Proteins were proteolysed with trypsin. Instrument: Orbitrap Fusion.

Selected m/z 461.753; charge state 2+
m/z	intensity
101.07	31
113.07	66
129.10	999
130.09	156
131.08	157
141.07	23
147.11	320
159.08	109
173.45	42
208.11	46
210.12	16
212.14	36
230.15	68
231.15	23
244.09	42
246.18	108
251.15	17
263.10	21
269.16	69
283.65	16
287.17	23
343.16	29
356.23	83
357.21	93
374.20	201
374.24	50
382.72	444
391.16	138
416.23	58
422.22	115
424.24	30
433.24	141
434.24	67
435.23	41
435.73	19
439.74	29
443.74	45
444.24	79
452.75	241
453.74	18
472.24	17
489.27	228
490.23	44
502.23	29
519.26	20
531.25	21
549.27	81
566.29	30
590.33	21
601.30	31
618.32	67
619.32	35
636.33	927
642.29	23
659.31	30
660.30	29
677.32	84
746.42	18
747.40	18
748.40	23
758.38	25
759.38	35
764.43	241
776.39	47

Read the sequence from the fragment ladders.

The uncharged mass of the precursor at m/z 461.753 (2+) is 921.491 Da.

Reading the y ions from the C-terminus, with water plus a proton (19.018) as the start:
y1 147.11: +128.09 = K
y2 246.18: +99.07 = V
y4 489.27: +243.09 = a mass that would fit D + Q, or E + N, or G + W
y5 636.33: +147.06 = F
y6 764.43: +128.10 = K
Step from the last y ion to MH+: 158.07 = a mass that would fit A + S, or G + T

Reading from the N-terminal end, the b series starts at a proton (1.007):
b2 159.08: +158.07 = a mass that would fit A + S, or G + T
b3 287.17: +128.09 = K
b4 434.24: +147.07 = F
b5 549.27: +115.03 = D
b6 677.32: +128.05 = Q
b7 776.39: +99.07 = V
Final b -> MH+ less water: 128.10 = K

Partial sequence: {158.07}KFDQVK.

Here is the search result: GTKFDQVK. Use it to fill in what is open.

GT weighs 158.069, for the gap of 158.07.
The peptide's calculated mass is 921.492 Da.

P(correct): 99%
Peak identities: Q immonium 101.07 | y1-H2O 129.10 | y1-NH3 130.09 | a2 131.08 | b2-H2O 141.07 | y1 147.11 | b2 159.08 | int. TK-H2O 212.14 | int. TK 230.15 | int. DQ 244.09 | y2 246.18 | int. FD 263.10 | b3-H2O 269.16 | b3 287.17 | int. DQV 343.16 | y3-H2O 356.23 | y3-NH3 357.21 | y6-NH3++ 374.20 | y6++ 382.72 | int. FDQ 391.16 | b4-H2O 416.23 | y7-H2O++ 424.24 | y7++ 433.24 | b4 434.24 | parent-H2O++ 452.75 | y4-NH3 472.24 | y4 489.27 | int. FDQV 490.23 | int. KFDQ 519.26 | b5-H2O 531.25 | b5 549.27 | y5-H2O 618.32 | y5 636.33 | b6-H2O 659.31 | b6-NH3 660.30 | b6 677.32 | y6-H2O 746.42 | y6-NH3 747.40 | a7 748.40 | b7-H2O 758.38 | y6 764.43 | b7 776.39